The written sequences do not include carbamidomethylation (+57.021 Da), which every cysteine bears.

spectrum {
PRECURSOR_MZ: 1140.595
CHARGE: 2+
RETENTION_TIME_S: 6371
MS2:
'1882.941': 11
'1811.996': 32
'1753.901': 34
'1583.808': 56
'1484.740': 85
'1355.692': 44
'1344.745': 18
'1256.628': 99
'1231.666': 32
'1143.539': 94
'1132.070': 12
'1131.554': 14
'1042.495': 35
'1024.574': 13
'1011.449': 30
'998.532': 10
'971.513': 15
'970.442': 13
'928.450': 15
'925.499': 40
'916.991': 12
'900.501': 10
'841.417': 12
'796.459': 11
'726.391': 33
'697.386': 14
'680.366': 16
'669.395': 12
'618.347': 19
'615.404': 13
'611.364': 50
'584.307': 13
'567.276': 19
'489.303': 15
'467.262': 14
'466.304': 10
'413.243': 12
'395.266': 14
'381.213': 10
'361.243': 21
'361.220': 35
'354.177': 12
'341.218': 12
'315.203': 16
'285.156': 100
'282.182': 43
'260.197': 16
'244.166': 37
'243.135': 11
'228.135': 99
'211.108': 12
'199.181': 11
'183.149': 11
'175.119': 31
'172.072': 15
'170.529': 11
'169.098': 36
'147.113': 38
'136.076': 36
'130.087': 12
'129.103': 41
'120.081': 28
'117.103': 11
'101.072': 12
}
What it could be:
1. NGLLEGLVEVITNSDDHISVR	99%
Modified residues: none
Elemental formula: C97H162N28O35
Calculated monoisotopic mass: 2279.1757 Da
Intensity explained: 54%
Taxon: Homo sapiens
Observed mass: 2279.175 Da
Peak assignments:
  175.12 y1
  361.22 y3
  611.36 y5
  726.39 y6
  841.42 y7
  928.45 y8
  1042.50 y9
  1143.54 y10
  1256.63 y11
  1355.69 y12
  1484.74 y13
  1583.81 y14
  1753.90 y16
  1882.94 y17
  998.53 y18++
  172.07 b2
  285.16 b3
  584.31 b6
  697.39 b7
  796.46 b8
  925.50 b9
  1024.57 b10
  381.21 b4-NH3
  567.28 b6-NH3
  680.37 b7-NH3
  669.40 a7
  243.14 LE internal
  413.24 GLLE internal

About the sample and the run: The analysed material came from Homo sapiens. Sample conditions: material: kidney tissue; method: LC-MS/MS, Q Exactive HF. Enzyme: trypsin. The spectra were recorded with HCD fragmentation.